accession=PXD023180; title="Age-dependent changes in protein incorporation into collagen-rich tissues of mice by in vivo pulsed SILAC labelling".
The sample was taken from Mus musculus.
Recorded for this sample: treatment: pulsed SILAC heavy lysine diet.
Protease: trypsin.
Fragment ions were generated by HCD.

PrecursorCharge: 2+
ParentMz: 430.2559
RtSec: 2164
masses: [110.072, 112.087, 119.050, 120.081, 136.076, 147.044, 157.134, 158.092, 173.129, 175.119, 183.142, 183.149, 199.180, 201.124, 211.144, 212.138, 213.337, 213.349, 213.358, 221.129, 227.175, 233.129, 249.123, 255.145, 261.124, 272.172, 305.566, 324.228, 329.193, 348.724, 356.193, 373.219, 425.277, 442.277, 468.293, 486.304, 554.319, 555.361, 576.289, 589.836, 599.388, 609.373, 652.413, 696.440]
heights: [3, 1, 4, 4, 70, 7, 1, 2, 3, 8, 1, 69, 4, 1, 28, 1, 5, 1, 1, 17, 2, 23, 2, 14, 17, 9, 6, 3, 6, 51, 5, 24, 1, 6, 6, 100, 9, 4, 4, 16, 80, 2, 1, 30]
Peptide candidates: {"YPIITPR": "firm, 99%"}
Molecular formula: C41H66N10O10
Calculated monoisotopic mass: 858.4963 Da
Intensity explained: 84%
Backbone bonds with an ion: 6 of 6
Measured neutral mass: 858.497 Da
Order not fixed by the main ion series: none
Fragment matches: {"486.304": "y4+", "599.388": "y5+", "136.076": "imm Y", "183.149": "internal PI-CO", "348.724": "y6++", "696.440": "y6+", "211.144": "internal PI", "373.219": "y3+", "233.129": "a2+", "261.124": "b2+", "255.145": "y2-NH3+", "272.172": "y2+", "175.119": "y1+", "468.293": "y4-H2O+", "356.193": "b3-H2O+", "199.180": "internal II-CO", "324.228": "internal PII", "158.092": "y1-NH3+", "227.175": "internal II", "425.277": "internal PIIT", "112.087": "imm R-NH3"}